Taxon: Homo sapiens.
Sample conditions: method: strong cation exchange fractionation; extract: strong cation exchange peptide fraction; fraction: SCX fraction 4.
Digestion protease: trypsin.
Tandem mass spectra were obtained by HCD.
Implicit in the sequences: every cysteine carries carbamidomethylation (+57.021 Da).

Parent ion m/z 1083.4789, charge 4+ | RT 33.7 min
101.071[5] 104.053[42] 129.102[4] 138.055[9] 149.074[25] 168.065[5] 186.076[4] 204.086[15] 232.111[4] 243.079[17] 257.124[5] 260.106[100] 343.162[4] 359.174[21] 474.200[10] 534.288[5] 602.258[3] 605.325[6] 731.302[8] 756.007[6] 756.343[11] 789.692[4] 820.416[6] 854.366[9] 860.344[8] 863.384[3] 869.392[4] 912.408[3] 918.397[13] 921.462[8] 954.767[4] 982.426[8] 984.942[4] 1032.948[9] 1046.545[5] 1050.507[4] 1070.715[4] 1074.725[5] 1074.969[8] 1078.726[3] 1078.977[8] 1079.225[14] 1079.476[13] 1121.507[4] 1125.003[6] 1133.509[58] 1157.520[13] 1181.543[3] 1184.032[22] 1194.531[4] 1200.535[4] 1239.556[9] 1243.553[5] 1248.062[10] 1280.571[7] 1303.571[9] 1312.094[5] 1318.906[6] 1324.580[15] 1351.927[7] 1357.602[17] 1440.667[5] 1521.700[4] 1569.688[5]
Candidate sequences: {"MQVDQEEPHVEEQQQQTPAENKAESEEMETSQAGSKDK at M+1": "90%"}
Modified residues: none
Calculated mass: 4328.8921 Da
Intensity explained: 80%
From protein: Heat shock 70 kDa protein 4 (HSPA4, P34932)
Position in protein: 522-559
Interpreted peaks: 101.071 (imm(Q)), 104.053 (imm(M)), 129.102 (y1-H2O), 232.111 (a2), 243.079 (b2-NH3), 257.124 (QQ internal), 260.106 (b2), 343.162 (QVD internal), 359.174 (b3), 474.200 (b4), 534.288 (y5), 602.258 (b5), 605.325 (y6), 731.302 (b6), 756.007 (y21^3), 756.343 (y21^3+i), 789.692 (y22^3), 820.416 (y8), 854.366 (b14^2), 860.344 (b7), 918.397 (b15^2), 921.462 (y9), 982.426 (b16^2), 984.942 (y18^2), 1032.948 (b17^2), 1050.507 (y10), 1078.726 (precursor-H2O^4), 1078.977 (precursor-NH3^4), 1079.225 (precursor-NH3^4+i), 1079.476 (y29^3), 1125.003 (y21-NH3^2), 1133.509 (y21^2), 1157.520 (y31^3), 1181.543 (y11), 1184.032 (y22^2), 1200.535 (y32^3), 1239.556 (y23-NH3^2), 1243.553 (y33^3), 1248.062 (y23^2), 1303.571 (y24-NH3^2), 1312.094 (y24^2), 1324.580 (y35^3), 1357.602 (y36^3)